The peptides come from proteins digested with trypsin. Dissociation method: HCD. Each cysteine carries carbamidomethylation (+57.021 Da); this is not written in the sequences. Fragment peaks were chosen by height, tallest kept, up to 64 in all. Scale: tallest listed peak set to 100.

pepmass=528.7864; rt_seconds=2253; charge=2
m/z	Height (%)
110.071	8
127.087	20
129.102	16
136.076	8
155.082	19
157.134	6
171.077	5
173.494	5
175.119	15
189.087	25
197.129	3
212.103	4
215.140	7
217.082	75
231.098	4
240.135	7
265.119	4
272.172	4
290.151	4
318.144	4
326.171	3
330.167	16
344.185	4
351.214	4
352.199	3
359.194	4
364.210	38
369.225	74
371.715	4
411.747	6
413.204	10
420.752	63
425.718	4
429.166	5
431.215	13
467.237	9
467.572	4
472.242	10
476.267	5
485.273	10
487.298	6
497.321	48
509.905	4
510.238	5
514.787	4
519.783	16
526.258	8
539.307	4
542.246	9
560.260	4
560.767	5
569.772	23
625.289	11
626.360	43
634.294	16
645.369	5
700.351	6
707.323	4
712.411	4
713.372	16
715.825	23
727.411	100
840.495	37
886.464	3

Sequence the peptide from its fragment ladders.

Given a precursor m/z of 528.7864 and a charge of 2+, the neutral mass equals 1055.558 Da.

For the y series, read from the C-terminus and start from water plus a proton (19.018):
y1 175.119: +156.101 = R
y2 272.172: +97.053 = P
y3 369.225: +97.053 = P
y4 497.321: +128.096 = K
y5 626.360: +129.039 = E
y6 727.411: +101.051 = T
y7 840.495: +113.084 = L/I
The gap from the last y ion to the whole peptide (MH+) is 216.07, which corresponds to a gap, perhaps D + T, or E + S

With a proton (1.007) as the starting point, the b ladder from the N-terminus reads:
b2 217.082: +216.075 = a gap, perhaps D + T, or E + S
b3 330.167: +113.085 = L/I
b4 431.215: +101.048 = T
b5 560.260: +129.045 = E

What the steps support is [216.075]LTEKPPR; they leave the rest open. L = Leu or Ile.

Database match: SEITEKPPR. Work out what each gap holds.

216.075: SE, 216.075 by calculation
Calculated mass 1055.561 Da; observed 1055.558 Da.

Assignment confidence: almost certain, 99%
Peak labels: y1 at 175.12, a2 at 189.09, int IT-H2O at 197.13, int IT at 215.14, b2 at 217.08, int TE at 231.10, y2 at 272.17, int EIT-H2O at 326.17, b3 at 330.17, int EIT at 344.19, y3-H2O at 351.21, y3-NH3 at 352.20, int TEK at 359.19, y6++ at 364.21, y3 at 369.23, y7-H2O++ at 411.75, b4-H2O at 413.20, y7++ at 420.75, b4 at 431.22, y8-H2O++ at 476.27, y8++ at 485.27, y4 at 497.32, parent-H2O++ at 519.78, b5-H2O at 542.25, b5 at 560.26, y5 at 626.36, y6 at 727.41, y7 at 840.50